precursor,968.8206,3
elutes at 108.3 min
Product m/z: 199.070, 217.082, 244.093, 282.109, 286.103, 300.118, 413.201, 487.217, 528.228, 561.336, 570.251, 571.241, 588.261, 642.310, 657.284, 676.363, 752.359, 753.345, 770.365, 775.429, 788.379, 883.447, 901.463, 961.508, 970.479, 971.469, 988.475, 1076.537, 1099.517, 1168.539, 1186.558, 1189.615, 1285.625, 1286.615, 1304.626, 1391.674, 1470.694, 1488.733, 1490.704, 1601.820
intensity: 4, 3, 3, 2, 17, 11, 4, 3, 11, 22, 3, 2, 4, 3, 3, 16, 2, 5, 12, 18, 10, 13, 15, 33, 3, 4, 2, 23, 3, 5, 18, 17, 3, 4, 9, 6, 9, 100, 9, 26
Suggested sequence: QDTAATSLLSESVLPSDLDWVDSSLVR
Confidence: 99%
Other candidates: none
PTMs: none
Molecular formula: C125H202N32O47
Calculated monoisotopic mass: 2903.4400 Da
Intensity explained: 87%
Backbone bonds with an ion: 14 of 26
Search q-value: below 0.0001
Protein: FAD dependent oxidoreductase domain-containing protein (SMACR_06593, A0A8S8ZTL9)
Protein's organism: Sordaria macrospora
Measured neutral mass: 2903.440 Da
Identified fragments: 199.070: internal-DT-H2O | 217.082: internal-DT | 244.093: b2 | 282.109: internal-PSD-H2O | 300.118: internal-PSD | 413.201: internal-LPSD | 487.217: b5 | 528.228: internal-PSDLD | 561.336: y5 | 570.251: b6-H2O | 571.241: b6-NH3 | 588.261: b6 | 657.284: b7-H2O | 676.363: y6 | 770.365: b8-H2O | 775.429: y7 | 788.379: b8 | 883.447: b9-H2O | 901.463: b9 | 961.508: y8 | 970.479: b10-H2O | 971.469: b10-NH3 | 1076.537: y9 | 1099.517: b11-H2O | 1186.558: b12-H2O | 1189.615: y10 | 1285.625: b13-H2O | 1286.615: b13-NH3 | 1391.674: y12 | 1488.733: y13 | 1601.820: y14

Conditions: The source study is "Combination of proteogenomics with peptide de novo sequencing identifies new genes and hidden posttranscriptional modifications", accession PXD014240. Sampled organism(s): Sordaria macrospora. Sample details: strain: R19027 (wild type); genotype: wild type; genome: PRJNA391581; material: mycelium; time: 7 days; medium: BMM liquid medium; method: trypsin digestion, pH 8. Proteins were cut into peptides with trypsin.